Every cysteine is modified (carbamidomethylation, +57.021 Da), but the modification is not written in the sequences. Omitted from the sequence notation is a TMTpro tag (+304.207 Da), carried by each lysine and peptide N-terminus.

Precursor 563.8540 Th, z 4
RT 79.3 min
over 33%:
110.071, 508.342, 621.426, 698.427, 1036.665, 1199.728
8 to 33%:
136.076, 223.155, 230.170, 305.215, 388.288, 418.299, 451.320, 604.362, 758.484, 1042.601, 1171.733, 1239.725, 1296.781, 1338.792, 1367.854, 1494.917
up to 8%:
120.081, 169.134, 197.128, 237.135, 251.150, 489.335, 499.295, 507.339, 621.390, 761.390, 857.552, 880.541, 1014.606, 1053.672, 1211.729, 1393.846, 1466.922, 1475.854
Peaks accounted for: {"451.320": "y1", "508.342": "y2", "621.426": "y3", "758.484": "y4", "857.552": "y5", "1053.672": "y7", "418.299": "b1", "489.335": "b2", "604.362": "b3", "1036.665": "b4", "1199.728": "b5", "1296.781": "b6", "698.427": "b7++", "1494.917": "b8", "1171.733": "a5", "1466.922": "a8", "169.134": "int(PV-CO)", "197.128": "int(PV)", "223.155": "int(HI-CO)", "237.135": "int(VH)", "251.150": "int(HI)", "110.071": "Imm-H", "136.076": "Imm-Y", "305.215": "whole tag"}
Assignment: LADKYPVVHIGK [99%]
Mods: only the fixed ones | Formula: C87[13C]21H177N19[15N]6O25 | Backbone bonds with an ion: 11 of 11 | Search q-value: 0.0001 | From protein: Procollagen-lysine,2-oxoglutarate 5-dioxygenase 2 (Plod2, Q9R0B9) | Organism: Mus musculus | Residues whose order the peaks leave open: none

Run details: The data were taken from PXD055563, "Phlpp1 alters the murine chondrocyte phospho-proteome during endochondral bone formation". This sample is of Mus musculus origin. Conditions of this sample: material: chondrocytes; extract: total protein (unenriched); fraction: 08. Cleavage enzyme: trypsin. The instrument used was Orbitrap Fusion Lumos.